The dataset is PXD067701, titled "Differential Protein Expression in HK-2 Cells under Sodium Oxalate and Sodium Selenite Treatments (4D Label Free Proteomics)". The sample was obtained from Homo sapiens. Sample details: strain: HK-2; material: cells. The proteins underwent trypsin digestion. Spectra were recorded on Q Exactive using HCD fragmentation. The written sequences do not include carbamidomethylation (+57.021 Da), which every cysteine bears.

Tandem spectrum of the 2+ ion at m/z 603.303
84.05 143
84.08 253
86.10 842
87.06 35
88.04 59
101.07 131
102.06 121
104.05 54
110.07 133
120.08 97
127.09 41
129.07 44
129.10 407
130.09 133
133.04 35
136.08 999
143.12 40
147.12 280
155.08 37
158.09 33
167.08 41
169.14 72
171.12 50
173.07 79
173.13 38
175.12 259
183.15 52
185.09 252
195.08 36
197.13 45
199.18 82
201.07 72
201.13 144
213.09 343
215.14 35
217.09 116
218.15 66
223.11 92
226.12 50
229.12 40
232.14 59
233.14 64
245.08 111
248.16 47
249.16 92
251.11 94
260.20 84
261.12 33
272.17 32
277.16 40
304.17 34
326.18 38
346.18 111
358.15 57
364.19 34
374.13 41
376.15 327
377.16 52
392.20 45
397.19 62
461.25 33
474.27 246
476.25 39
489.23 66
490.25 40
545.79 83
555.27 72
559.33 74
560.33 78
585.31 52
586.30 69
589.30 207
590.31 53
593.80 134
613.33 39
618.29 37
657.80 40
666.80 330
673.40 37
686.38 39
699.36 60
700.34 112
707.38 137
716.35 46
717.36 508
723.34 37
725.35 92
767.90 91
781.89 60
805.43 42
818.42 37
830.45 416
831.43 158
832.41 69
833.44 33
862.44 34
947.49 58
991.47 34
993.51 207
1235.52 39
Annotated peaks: 136.08 = Y immonium; 86.10 = L/I immonium; 717.36 = y6; 830.45 = y7; 213.09 = b2; 376.15 = b3; 175.12 = y1; 185.09 = a2; 474.27 = y4; 589.30 = y5; 993.51 = y8; 84.05 = E-H2O immonium; 101.07 = Q immonium; 102.06 = E immonium; 700.34 = y6-NH3; 545.79 = y9^2; 489.23 = b4; 88.04 = a1; 171.12 = GI internal; 143.12 = GI-CO internal; 304.17 = y2; 461.25 = a4; 158.09 = y1-NH3
Best match: DPYLQDGIER
Chance of being right: 0.99
Runners-up: none found
Modifications: none
Explained intensity: 48%
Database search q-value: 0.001
Organism: Homo sapiens
Measured neutral mass: 1204.591 Da
Order not shown by the fragments: G7-I8